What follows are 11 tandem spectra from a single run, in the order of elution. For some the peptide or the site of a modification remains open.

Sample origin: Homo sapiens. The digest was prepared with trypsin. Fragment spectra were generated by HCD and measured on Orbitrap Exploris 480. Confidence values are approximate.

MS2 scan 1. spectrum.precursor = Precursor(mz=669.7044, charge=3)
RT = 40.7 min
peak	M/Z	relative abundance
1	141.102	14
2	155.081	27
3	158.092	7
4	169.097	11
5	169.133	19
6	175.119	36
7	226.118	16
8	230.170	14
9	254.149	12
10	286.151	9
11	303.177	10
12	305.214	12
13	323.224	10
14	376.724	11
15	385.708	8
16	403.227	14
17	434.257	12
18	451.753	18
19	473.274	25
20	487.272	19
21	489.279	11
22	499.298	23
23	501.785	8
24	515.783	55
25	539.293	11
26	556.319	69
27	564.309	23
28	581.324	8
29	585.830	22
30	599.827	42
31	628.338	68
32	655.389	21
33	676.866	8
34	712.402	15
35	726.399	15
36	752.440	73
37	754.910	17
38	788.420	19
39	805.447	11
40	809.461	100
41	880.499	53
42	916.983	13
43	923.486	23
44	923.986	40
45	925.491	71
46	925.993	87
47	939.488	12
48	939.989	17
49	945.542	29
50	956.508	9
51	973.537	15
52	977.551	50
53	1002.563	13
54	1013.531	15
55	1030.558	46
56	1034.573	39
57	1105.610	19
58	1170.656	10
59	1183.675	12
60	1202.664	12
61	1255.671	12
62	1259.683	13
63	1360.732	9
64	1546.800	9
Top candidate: (+304.21)-RGETGPAGPAGPVGPVGAR
ID confidence: very high
Ions assigned: 809.46 [y9]; 752.44 [y8]; 556.32 [y6]; 628.34 [b11(2+)]; 515.78 [b8(2+)]; 880.50 [y10]; 977.55 [y11]; 1030.56 [b8]; 599.83 [b10(2+)]; 1034.57 [y12]; 175.12 [y1]; 945.54 [a7]; 155.08 [int(GP)]; 564.31 [b9(2+)]; 499.30 [y5]; 655.39 [y7]; 1105.61 [y13]; 788.42 [b5-NH3]; 487.27 [b7(2+)]; 451.75 [b6(2+)]; 754.91 [b14(2+)]; 226.12 [int(GPA)]; 726.40 [b13(2+)]; 973.54 [b7]; 1013.53 [b8-NH3]; 141.10 [int(PA-CO)]; 403.23 [b5(2+)]; 1002.56 [a8]; 1259.68 [y15]; 1255.67 [b11]; 1202.66 [y14]; 254.15 [int(GPV)]; 305.21 [whole tag]; 489.28 [y11(2+)]; 805.45 [b5]; 539.29 [y6-NH3]; 376.72 [y8(2+)]; 169.10 [int(PA)]; 303.18 [y3]; 1360.73 [y16]; 286.15 [y3-NH3]; 956.51 [b7-NH3]; 1546.80 [y18]; 676.87 [b12(2+)]; 158.09 [y1-NH3]

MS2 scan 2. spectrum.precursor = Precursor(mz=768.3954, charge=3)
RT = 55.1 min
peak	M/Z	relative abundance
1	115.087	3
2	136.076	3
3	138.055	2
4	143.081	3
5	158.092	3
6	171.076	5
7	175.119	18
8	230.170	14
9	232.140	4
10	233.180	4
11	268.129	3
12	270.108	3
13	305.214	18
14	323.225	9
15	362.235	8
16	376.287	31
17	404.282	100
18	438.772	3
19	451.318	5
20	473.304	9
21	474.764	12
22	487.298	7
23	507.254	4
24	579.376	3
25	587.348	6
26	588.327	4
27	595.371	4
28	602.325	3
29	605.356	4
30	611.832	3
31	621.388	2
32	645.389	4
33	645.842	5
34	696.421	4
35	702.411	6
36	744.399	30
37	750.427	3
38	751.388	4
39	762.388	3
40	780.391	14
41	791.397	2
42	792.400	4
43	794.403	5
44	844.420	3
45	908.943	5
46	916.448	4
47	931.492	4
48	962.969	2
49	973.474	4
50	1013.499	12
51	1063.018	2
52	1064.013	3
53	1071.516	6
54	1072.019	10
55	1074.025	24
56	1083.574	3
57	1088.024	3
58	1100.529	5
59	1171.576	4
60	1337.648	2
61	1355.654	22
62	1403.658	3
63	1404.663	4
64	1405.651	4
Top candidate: (+304.21)-GW(+15.99)LRDPSASPGDAGEQAIR
ID confidence: moderate
Ions assigned: 744.40 [y7]; 1355.65 [y14]; 175.12 [y1]; 305.21 [whole tag]; 780.39 [b12(2+)]; 474.76 [b5(2+)]; 1013.50 [y10]; 362.24 [b1]; 487.30 [y4]; 1100.53 [y11]; 908.94 [b15(2+)]; 645.84 [b9(2+)]; 507.25 [y10(2+)]; 916.45 [y9]; 931.49 [b5-NH3]; 1171.58 [y12]; 844.42 [b14(2+)]; 158.09 [y1-NH3]; 602.33 [b8(2+)]; 762.39 [precursor-H2O(3+)]; 270.11 [int(PGD)]; 1337.65 [y14-H2O]

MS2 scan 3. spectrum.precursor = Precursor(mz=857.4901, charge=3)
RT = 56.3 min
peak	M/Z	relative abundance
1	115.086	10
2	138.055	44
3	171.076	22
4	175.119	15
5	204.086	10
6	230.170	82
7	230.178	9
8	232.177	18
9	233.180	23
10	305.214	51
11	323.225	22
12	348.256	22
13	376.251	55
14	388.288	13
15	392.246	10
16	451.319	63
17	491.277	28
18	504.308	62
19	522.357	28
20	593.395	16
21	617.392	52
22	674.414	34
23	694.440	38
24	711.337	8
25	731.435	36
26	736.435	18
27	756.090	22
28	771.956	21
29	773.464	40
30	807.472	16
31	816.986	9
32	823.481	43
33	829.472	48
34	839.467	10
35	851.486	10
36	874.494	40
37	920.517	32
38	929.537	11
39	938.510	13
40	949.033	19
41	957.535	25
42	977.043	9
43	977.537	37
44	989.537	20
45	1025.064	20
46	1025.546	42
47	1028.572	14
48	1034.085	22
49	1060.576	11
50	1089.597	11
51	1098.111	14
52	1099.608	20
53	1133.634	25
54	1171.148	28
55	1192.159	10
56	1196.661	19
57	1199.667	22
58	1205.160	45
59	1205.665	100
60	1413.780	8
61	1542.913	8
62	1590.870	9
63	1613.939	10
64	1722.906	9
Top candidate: no confident match

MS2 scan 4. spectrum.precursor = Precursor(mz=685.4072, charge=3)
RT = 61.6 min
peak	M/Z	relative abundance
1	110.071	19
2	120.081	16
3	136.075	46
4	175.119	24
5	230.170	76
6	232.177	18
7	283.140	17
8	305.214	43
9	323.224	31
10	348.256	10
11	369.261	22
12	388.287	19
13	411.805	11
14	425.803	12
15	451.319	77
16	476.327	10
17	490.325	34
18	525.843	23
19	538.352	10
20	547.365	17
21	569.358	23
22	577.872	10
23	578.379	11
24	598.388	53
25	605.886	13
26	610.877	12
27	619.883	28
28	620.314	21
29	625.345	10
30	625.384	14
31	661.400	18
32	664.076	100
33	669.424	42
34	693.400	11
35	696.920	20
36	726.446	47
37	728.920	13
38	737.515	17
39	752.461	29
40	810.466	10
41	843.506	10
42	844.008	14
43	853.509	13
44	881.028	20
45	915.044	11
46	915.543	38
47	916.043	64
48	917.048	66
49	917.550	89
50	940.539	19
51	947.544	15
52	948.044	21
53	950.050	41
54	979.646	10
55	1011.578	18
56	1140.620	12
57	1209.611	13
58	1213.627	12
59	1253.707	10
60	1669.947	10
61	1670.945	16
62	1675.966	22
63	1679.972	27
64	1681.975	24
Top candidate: (+304.21)-K(+304.21)IQ(+0.98)ASTM(+15.99)AFK(+304.21)
ID confidence: very high
Ions assigned: 664.08 [precursor-CH4SO(3+)]; 451.32 [y1]; 598.39 [y2]; 305.21 [whole tag]; 669.42 [y3]; 490.33 [b3(2+)]; 752.46 [y4-CH4SO]; 619.88 [b6(2+)]; 525.84 [b4(2+)]; 569.36 [b5(2+)]; 369.26 [b1(2+)]; 940.54 [y6-CH4SO]; 1011.58 [y7-CH4SO]; 737.52 [b1]; 120.08 [F immonium]; 728.92 [b8(2+)]; 853.51 [y5-CH4SO]; 425.80 [b2(2+)]; 610.88 [b6-H2O(2+)]; 1140.62 [y8-CH4SO]; 693.40 [b7(2+)]; 1253.71 [y9-CH4SO]; 979.65 [b3]

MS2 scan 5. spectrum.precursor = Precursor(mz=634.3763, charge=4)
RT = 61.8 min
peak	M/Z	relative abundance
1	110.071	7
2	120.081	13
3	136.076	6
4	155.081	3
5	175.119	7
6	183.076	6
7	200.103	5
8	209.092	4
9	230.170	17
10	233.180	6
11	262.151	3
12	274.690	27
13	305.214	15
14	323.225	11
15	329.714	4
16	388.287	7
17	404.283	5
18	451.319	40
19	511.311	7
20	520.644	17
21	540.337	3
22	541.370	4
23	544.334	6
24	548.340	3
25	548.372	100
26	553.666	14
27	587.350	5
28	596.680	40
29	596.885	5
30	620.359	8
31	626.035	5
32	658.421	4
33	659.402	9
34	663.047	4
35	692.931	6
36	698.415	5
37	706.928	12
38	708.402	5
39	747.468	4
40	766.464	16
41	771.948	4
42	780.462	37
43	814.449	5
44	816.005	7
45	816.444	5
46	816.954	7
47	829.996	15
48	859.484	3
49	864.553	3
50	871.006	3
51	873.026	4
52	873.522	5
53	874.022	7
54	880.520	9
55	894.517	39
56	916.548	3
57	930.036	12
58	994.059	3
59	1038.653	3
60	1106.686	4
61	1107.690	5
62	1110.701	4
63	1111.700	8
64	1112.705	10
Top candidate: (+304.21)-K(+304.21)GLRQ(+0.98)GYFVEAQPK(+304.21)
ID confidence: high
Ions assigned: 548.37 [y2]; 596.68 [b10(3+)]; 451.32 [y1]; 894.52 [b10(2+)]; 780.46 [b8(2+)]; 274.69 [y2(2+)]; 520.64 [b8(3+)]; 305.21 [whole tag]; 830.00 [b9(2+)]; 553.67 [b9(3+)]; 120.08 [F immonium]; 706.93 [b7(2+)]; 930.04 [b11(2+)]; 659.40 [y3-NH3]; 620.36 [b11(3+)]; 136.08 [Y immonium]; 596.89 [b5(2+)]; 200.10 [int(AQ)]; 698.42 [b7-NH3(2+)]; 747.47 [y4]; 658.42 [y3-H2O]; 663.05 [b12(3+)]; 771.95 [b8-NH3(2+)]; 994.06 [b12(2+)]; 859.48 [y5-NH3]

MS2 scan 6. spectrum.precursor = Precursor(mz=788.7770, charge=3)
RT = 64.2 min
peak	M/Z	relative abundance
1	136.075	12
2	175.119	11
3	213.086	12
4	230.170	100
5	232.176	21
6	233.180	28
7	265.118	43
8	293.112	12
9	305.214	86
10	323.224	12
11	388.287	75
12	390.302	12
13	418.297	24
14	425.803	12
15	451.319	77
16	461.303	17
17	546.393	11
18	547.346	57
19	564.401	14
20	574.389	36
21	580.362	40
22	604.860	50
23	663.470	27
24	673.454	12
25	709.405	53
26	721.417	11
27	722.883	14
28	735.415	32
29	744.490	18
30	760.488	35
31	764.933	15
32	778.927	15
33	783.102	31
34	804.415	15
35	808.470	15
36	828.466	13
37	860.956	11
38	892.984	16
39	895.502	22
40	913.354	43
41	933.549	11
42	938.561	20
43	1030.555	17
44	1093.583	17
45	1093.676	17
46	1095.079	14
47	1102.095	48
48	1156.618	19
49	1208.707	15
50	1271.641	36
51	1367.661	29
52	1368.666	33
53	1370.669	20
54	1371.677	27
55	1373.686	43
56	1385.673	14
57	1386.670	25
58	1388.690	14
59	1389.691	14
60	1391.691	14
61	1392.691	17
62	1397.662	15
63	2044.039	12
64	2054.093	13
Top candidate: (+304.21)-LK(+304.21)QN(+0.98)DFNSVEEK(+304.21)
ID confidence: high
Lower-ranked matches: (+304.21)-LK(+304.21)Q(+0.98)NDFNSVEEK(+304.21) [very low]
Ions assigned for the leading candidate: 305.21 [whole tag]; 451.32 [y1]; 547.35 [b4(2+)]; 709.41 [y3]; 604.86 [b5(2+)]; 580.36 [y2]; 1271.64 [y8]; 1368.67 [y9-H2O]; 735.42 [b7(2+)]; 783.10 [precursor-NH3(3+)]; 1386.67 [y9]; 418.30 [b1]; 895.50 [y5]; 1156.62 [y7]; 1093.68 [b4]; 892.98 [b10(2+)]; 808.47 [y4]; 778.93 [b8(2+)]; 1208.71 [b5]; 828.47 [b9(2+)]; 390.30 [a1]; 425.80 [b2(2+)]

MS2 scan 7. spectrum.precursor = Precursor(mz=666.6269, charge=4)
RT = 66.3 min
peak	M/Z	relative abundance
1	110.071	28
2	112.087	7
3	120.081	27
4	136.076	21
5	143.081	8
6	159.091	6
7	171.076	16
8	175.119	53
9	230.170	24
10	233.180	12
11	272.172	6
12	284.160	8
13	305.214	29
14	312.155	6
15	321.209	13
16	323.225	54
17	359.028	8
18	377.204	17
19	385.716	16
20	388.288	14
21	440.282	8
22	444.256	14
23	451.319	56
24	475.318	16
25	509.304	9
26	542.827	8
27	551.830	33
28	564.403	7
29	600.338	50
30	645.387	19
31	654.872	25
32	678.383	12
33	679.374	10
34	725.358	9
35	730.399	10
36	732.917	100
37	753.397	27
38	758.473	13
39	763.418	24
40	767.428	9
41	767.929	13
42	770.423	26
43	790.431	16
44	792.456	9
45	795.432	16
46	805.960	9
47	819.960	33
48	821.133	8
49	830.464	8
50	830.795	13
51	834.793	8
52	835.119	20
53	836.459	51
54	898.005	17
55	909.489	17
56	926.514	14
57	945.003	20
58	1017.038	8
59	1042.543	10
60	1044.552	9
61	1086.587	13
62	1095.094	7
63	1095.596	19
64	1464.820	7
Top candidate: (+304.21)-GLP(+15.99)GLP(+15.99)GRDGVP(+15.99)GLVGVP(+15.99)GRP(+15.99)GVR
ID confidence: moderate
Ions assigned: 732.92 [y15(2+)]; 175.12 [y1]; 600.34 [b9(2+)]; 819.96 [b14(2+)]; 305.21 [whole tag]; 753.40 [y7-NH3]; 770.42 [y7]; 654.87 [y13(2+)]; 763.42 [b13(2+)]; 945.00 [y19-NH3(2+)]; 645.39 [b4]; 1095.60 [y22(2+) isotope]; 909.49 [y9-NH3]; 377.20 [y7-NH3(2+)]; 898.01 [b16(2+)]; 790.43 [y16(2+)]; 171.08 [int(P(+15.99)G)]; 385.72 [y7(2+)]; 475.32 [b2]; 926.51 [y9]; 444.26 [y4]; 830.80 [b23(3+) isotope]; 758.47 [b5]; 1086.59 [y22-NH3(2+)]; 678.38 [b11(2+)]; 730.40 [y22(3+)]; 542.83 [b8(2+)]; 284.16 [int(LP(+15.99)G)]; 830.46 [b23(3+)]; 143.08 [int(P(+15.99)G-CO)]; 1095.09 [y22(2+)]; 112.09 [R-NH3 immonium]; 1464.82 [y15]

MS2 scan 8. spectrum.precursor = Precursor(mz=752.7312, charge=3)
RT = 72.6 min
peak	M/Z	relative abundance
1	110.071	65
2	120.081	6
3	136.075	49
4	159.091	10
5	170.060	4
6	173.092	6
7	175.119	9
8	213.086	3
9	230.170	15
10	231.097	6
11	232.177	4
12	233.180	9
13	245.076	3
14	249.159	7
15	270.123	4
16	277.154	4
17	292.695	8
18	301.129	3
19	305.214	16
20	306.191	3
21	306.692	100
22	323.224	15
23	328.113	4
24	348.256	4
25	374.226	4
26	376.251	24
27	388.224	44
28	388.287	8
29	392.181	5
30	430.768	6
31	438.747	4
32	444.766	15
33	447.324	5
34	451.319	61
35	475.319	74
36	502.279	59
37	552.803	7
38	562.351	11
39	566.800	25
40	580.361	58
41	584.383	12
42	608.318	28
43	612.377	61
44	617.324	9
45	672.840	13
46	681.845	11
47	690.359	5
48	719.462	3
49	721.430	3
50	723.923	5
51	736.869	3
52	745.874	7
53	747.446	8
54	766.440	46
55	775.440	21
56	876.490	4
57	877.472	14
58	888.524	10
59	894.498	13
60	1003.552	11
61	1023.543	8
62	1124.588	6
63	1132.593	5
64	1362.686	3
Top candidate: (+304.21)-AVHYLDETEQWEK(+304.21)
ID confidence: very high
Ions assigned: 306.69 [b3(2+)]; 475.32 [b2]; 110.07 [H immonium]; 451.32 [y1]; 612.38 [b3]; 502.28 [b6(2+)]; 580.36 [y2]; 136.08 [Y immonium]; 766.44 [y3]; 388.22 [b4(2+)]; 608.32 [b8-H2O(2+)]; 566.80 [b7(2+)]; 376.25 [b1]; 775.44 [b4]; 305.21 [whole tag]; 444.77 [b5(2+)]; 877.47 [y4-NH3]; 672.84 [b9-H2O(2+)]; 894.50 [y4]; 584.38 [a3]; 1003.55 [b6]; 681.85 [b9(2+)]; 562.35 [y2-H2O]; 888.52 [b5]; 159.09 [W immonium]; 617.32 [b8(2+)]; 747.45 [a4]; 1023.54 [y5]; 249.16 [int(YL-CO)]; 745.87 [b10(2+)]; 1124.59 [y6]; 231.10 [int(ET)]; 1132.59 [b7]; 447.32 [a2]; 392.18 [int(YLD)]; 438.75 [y4-H2O(2+)]; 277.15 [int(YL)]; 876.49 [y4-H2O]; 348.26 [a1]; 245.08 [int(DE)]; 301.13 [int(HY)]; 213.09 [int(ET-H2O)]; 736.87 [b10-H2O(2+)]; 1362.69 [b9]

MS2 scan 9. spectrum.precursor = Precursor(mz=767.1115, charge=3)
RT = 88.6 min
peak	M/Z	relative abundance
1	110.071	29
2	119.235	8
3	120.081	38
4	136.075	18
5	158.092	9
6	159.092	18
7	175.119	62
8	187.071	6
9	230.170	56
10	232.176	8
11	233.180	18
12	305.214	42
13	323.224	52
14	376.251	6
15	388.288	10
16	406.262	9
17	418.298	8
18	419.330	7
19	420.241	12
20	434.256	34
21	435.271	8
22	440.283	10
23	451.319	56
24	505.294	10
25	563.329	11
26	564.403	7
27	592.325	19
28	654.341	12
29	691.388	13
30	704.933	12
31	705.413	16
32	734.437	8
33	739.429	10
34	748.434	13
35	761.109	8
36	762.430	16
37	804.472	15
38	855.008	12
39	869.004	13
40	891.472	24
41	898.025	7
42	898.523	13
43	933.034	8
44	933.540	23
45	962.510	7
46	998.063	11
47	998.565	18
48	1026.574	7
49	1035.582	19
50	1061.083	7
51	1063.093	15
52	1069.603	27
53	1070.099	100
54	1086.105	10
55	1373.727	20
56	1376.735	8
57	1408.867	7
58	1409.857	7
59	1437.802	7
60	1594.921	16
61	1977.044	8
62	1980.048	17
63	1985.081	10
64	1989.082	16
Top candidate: none found

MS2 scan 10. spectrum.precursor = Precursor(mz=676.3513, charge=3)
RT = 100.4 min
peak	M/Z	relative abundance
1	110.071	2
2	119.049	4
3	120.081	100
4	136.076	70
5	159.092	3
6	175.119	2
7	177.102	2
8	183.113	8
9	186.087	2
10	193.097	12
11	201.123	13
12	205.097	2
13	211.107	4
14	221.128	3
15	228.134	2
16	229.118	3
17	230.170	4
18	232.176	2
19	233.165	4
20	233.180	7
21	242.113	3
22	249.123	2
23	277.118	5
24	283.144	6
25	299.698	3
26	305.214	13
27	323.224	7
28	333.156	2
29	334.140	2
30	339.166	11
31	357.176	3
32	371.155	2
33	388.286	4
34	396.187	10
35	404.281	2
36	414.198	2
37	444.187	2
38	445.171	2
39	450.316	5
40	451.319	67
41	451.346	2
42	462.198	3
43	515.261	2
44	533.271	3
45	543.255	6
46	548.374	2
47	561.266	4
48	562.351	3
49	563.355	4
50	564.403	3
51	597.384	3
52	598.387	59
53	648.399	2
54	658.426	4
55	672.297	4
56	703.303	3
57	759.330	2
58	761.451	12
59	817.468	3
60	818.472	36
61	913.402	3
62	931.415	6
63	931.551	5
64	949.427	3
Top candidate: EVQGFESATFLGYFK(+304.21)
ID confidence: very high
Ions assigned: 120.08 [F immonium]; 136.08 [Y immonium]; 451.32 [y1]; 598.39 [y2]; 818.47 [y4]; 201.12 [a2]; 305.21 [whole tag]; 761.45 [y3]; 339.17 [b3-H2O]; 396.19 [b4-H2O]; 543.26 [b5-H2O]; 931.42 [b9-H2O]; 277.12 [int(FE)]; 931.55 [y5]; 561.27 [b5]; 672.30 [b6-H2O]; 211.11 [b2-H2O]; 299.70 [y2(2+)]; 357.18 [b3]; 462.20 [int(QGFE)]; 221.13 [int(TF-CO)]; 533.27 [a5]; 229.12 [b2]; 949.43 [b9]; 228.13 [int(VQ)]; 414.20 [b4]; 334.14 [int(GFE)]; 205.10 [int(GF)]; 759.33 [b7-H2O]; 249.12 [int(TF)]; 186.09 [int(QG)]; 333.16 [int(QGF)]; 177.10 [int(GF-CO)]

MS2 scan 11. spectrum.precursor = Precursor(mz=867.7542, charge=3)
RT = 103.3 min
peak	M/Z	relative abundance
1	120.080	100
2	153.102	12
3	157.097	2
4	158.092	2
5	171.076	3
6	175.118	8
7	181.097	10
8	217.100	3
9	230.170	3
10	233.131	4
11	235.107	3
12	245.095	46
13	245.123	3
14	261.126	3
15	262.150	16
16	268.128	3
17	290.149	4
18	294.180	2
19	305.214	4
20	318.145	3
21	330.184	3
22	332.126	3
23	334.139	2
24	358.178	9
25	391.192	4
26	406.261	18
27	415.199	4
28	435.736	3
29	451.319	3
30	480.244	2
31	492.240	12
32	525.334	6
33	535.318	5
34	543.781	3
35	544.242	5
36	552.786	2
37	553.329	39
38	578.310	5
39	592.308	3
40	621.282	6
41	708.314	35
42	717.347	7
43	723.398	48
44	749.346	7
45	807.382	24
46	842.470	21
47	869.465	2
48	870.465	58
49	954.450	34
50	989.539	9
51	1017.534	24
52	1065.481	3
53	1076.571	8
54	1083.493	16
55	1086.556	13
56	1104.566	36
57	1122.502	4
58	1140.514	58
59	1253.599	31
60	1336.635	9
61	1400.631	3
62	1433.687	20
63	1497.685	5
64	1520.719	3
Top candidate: (+304.21)-TFP(+15.99)GFFSPM(+15.99)LGEFVSETESR
ID confidence: moderate
Lower-ranked matches: (+304.21)-TFP(+15.99)GFFSP(+15.99)MLGEFVSETESR [very low]
Ions assigned for the leading candidate: 120.08 [F immonium]; 870.47 [b5]; 1140.51 [y10]; 723.40 [b4]; 245.10 [int(PM(+15.99))]; 553.33 [b2]; 1104.57 [b7]; 708.31 [y6]; 954.45 [y8]; 1253.60 [y11]; 1017.53 [b6]; 807.38 [y7]; 842.47 [a5]; 1433.69 [y13-CH4SO]; 406.26 [b1]; 262.15 [y2]; 1083.49 [y9]; 1086.56 [b7-H2O]; 492.24 [y4]; 358.18 [int(PM(+15.99)L)]; 989.54 [a6]; 1336.64 [y12-CH4SO]; 175.12 [y1]; 1076.57 [a7]; 717.35 [y13-CH4SO(2+)]; 749.35 [y13(2+)]; 621.28 [y5]; 525.33 [a2]; 1497.69 [y13]; 535.32 [b2-H2O]; 544.24 [int(PM(+15.99)LGE)]; 1122.50 [y10-H2O]; 305.21 [whole tag]; 391.19 [y3]; 233.13 [int(M(+15.99)L-CO)]; 415.20 [int(PM(+15.99)LG)]; 1520.72 [y14-CH4SO]; 318.15 [int(FP(+15.99)G)]; 235.11 [int(FS)]; 332.13 [int(SPM(+15.99))]; 1400.63 [y12]; 217.10 [int(PM(+15.99)-CO)]; 171.08 [int(P(+15.99)G)]; 1065.48 [y9-H2O]; 245.12 [y2-NH3]; 261.13 [int(M(+15.99)L)]; 334.14 [int(GEF)]; 158.09 [y1-NH3]